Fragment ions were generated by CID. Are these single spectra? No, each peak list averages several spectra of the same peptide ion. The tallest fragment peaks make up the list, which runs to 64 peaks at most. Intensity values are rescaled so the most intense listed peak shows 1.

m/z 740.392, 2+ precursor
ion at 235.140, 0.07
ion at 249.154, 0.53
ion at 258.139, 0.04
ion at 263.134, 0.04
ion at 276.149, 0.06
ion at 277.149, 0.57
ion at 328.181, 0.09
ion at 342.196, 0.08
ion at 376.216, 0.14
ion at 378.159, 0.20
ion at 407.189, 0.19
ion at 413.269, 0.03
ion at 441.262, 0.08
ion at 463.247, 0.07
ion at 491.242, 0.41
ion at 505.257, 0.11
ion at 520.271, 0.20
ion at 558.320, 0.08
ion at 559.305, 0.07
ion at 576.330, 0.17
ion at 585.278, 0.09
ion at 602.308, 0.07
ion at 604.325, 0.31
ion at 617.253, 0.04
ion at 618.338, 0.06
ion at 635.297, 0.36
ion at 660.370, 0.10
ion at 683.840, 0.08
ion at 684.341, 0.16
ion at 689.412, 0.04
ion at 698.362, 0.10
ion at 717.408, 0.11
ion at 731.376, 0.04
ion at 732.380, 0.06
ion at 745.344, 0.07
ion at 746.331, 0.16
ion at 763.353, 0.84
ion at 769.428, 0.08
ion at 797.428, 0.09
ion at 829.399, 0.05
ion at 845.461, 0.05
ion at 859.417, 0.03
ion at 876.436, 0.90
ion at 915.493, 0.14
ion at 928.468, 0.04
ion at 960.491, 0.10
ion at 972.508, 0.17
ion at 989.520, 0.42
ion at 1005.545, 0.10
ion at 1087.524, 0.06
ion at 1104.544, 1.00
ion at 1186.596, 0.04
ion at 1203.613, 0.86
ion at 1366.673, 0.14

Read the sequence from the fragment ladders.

For the precursor at m/z 740.392 in charge state 2+, the neutral mass is 1478.769 Da.

y ladder (C-terminus first), start = water + proton (19.018):
y2 276.149: +257.131 = a gap that may be A + W, or E + K, or R + T (this step gives no order)
y3 407.189: +131.040 = M
y4 520.271: +113.082 = L/I
y5 635.297: +115.026 = D
y6 763.353: +128.056 = Q
y7 876.436: +113.083 = L/I
y8 989.520: +113.084 = L/I
y9 1104.544: +115.024 = D
y10 1203.613: +99.069 = V
y11 1366.673: +163.060 = Y
What is left from the last y ion to MH+: 113.10 = L/I

b ions in order from the N-terminus, measured from a proton (1.007):
b2 277.149: +276.142 = a gap that may be L/I + Y (this step gives no order)
b3 376.216: +99.067 = V
b4 491.242: +115.026 = D
b5 604.325: +113.083 = L/I
b6 717.408: +113.083 = L/I
b7 845.461: +128.053 = Q
b8 960.491: +115.030 = D

These singly charged ions give only part of the sequence: LYVDLLQDLM[257.131 Da]. Read L as L or I.

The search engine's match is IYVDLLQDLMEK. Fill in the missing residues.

The gap of 257.131 is EK, calculated 257.138.
Calculated mass 1478.769 Da; observed 1478.769 Da.

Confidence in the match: very strong
Peak identities: 235.140 [YV-CO internal], 249.154 [a2], 258.139 [y2-H2O], 263.134 [YV internal], 276.149 [y2], 277.149 [b2], 328.181 [VDL internal], 342.196 [DLL internal], 376.216 [b3], 378.159 [YVD internal], 407.189 [y3], 441.262 [VDLL internal], 463.247 [a4], 491.242 [b4], 520.271 [y4], 576.330 [a5], 602.308 [y10++], 604.325 [b5], 635.297 [y5], 683.840 [y11++], 689.412 [a6], 717.408 [b6], 731.376 [precursor-H2O++], 745.344 [y6-H2O], 746.331 [y6-NH3], 763.353 [y6], 845.461 [b7], 859.417 [y7-NH3], 876.436 [y7], 960.491 [b8], 989.520 [y8], 1087.524 [y9-NH3], 1104.544 [y9], 1186.596 [b10-H2O], 1203.613 [y10], 1366.673 [y11]